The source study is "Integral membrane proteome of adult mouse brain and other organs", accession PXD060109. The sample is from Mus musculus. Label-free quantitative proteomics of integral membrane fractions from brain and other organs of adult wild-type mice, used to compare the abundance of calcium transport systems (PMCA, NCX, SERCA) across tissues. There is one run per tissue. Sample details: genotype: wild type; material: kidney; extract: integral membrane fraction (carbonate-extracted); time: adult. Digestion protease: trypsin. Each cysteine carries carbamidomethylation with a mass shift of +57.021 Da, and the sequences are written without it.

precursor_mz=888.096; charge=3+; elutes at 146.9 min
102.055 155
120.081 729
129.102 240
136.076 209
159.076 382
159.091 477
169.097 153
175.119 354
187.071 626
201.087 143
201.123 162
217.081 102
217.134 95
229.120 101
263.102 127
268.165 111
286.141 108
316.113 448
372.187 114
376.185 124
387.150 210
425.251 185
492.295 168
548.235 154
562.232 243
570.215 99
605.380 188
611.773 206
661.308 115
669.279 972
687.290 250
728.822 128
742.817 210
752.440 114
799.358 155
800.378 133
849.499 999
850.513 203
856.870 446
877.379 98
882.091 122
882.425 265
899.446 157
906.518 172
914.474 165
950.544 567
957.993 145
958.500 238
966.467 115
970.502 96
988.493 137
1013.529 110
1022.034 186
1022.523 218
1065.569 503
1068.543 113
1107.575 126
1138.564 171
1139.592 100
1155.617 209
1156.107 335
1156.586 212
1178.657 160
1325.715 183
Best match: DAEASNVLVGEVDFLDTPFIAFVR plus a calcium ion in place of two protons (+37.947 Da), site not determined
Estimated confidence: very likely
Source protein: Electrogenic sodium bicarbonate cotransporter 1 (Slc4a4, O88343)
Residues: 281-304
Organism: Mus musculus
Peaks accounted for: immonium E = 102.055, immonium F = 120.081, a2 = 159.076, y1 = 175.119, b2 = 187.071, int. AE = 201.087, int. LD-CO = 201.123, int. DT = 217.081, int. LD = 229.120, int. DF = 263.102, b3 = 316.113, int. ASNV = 372.187, int. DFL = 376.185, b4 = 387.150, y7++ = 425.251, y4 = 492.295, b6-H2O = 570.215, y5 = 605.380, b7-H2O = 669.279, b7 = 687.290, y6 = 752.440, b8 = 800.378, y7 = 849.499, precursor-H2O+++ = 882.091, y15++ = 882.425, b9 = 899.446, y8 = 950.544, y17++ = 988.493, y9 = 1065.569, y20++ = 1138.564, y10 = 1178.657, y11 = 1325.715